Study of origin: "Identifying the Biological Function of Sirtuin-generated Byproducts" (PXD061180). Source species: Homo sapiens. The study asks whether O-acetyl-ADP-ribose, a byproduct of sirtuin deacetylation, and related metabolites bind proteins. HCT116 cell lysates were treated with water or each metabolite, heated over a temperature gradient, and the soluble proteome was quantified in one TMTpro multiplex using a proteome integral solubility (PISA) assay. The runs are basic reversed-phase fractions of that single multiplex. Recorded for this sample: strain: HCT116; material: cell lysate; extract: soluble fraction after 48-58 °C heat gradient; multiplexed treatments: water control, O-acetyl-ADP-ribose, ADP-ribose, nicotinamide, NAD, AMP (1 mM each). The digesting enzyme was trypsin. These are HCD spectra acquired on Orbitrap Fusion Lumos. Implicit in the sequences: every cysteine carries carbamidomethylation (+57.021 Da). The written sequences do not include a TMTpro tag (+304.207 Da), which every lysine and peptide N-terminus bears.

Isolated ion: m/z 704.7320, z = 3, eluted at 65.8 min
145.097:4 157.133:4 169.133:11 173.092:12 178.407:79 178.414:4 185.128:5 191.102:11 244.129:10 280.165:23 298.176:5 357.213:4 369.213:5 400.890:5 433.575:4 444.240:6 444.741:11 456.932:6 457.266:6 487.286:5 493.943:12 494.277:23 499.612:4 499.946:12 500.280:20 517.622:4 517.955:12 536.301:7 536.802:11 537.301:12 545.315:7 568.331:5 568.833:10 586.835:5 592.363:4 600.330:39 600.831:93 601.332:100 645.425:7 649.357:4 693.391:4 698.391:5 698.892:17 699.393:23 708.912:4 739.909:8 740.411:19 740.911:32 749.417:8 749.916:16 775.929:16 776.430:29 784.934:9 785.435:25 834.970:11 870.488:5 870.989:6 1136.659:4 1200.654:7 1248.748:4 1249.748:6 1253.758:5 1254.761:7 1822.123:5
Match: M[Oxidation]QLHGIAQPVTAVALATA
P(correct): 85%
Other candidates: something else, 15%
Mods: oxidation on M1
Formula: C87[13C]7H159N23[15N]2O27S
Monoisotopic mass: 2111.1734 Da
Precursor mass error: +0.4 ppm
Explained intensity: 12%
Neutral mass: 2111.174 Da
Cleavage: one end was not made by the enzyme
What each peak is: y2-18 173.092, y2 191.102, y3-18 244.129, y4-18 357.213, b5^2 444.240, b7^2 536.301, b8^2 600.330, b3 693.391, b10^2 698.391, b11-18^2 739.909